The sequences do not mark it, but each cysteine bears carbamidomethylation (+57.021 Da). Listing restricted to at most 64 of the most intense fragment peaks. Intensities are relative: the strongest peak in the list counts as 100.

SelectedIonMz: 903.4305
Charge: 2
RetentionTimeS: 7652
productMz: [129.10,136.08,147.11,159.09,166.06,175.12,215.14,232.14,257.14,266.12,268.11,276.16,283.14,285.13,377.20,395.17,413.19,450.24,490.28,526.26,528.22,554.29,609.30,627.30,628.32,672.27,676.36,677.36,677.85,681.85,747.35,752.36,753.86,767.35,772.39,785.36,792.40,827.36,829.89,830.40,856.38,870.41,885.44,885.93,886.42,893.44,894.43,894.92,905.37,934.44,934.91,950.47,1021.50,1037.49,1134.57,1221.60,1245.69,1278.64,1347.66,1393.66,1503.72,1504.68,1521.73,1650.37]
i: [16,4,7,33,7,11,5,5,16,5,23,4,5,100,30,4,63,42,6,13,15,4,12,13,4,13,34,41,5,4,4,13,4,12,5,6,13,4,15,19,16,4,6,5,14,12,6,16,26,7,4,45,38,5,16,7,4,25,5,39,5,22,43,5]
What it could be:
1. FHQDGSLAGTGGLDAFGR | 0.99
Mods: none; Theoretical neutral mass: 1804.8493 Da; Precursor mass error: -1.6 ppm; Intensity explained: 54%; Backbone bonds with an ion: 12 of 17; Protein match: U4/U6 small nuclear ribonucleoprotein Prp4 (PRPF4, O43172); Residues: 373-390
Annotation: 175.12 -> y1; 232.14 -> y2; 450.24 -> y4; 792.40 -> y8; 893.44 -> y9; 950.47 -> y10; 1021.50 -> y11; 1134.57 -> y12; 1278.64 -> y14; 1393.66 -> y15; 1521.73 -> y16; 829.89 -> y17^2+; 285.13 -> b2; 528.22 -> b4; 672.27 -> b6; 785.36 -> b7; 1503.72 -> y16-H2O; 1504.68 -> y16-NH3; 752.36 -> y16-H2O^2+; 767.35 -> b7-H2O; 257.14 -> a2; 894.43 -> p-H2O^2+; 894.92 -> p-NH3^2+; 266.12 -> HQ internal; 830.40 -> y17^2+ iso1

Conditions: This one is from Homo sapiens. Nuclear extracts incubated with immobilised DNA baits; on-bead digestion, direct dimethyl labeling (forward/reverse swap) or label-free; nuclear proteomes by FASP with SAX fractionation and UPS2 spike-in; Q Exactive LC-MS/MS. Sample conditions: strain: K562; treatment: none (nuclear proteome); extract: nuclear extract, FASP digest; method: label-free, SAX fractionation; fraction: SAX pH 8. Fragmentation used: HCD.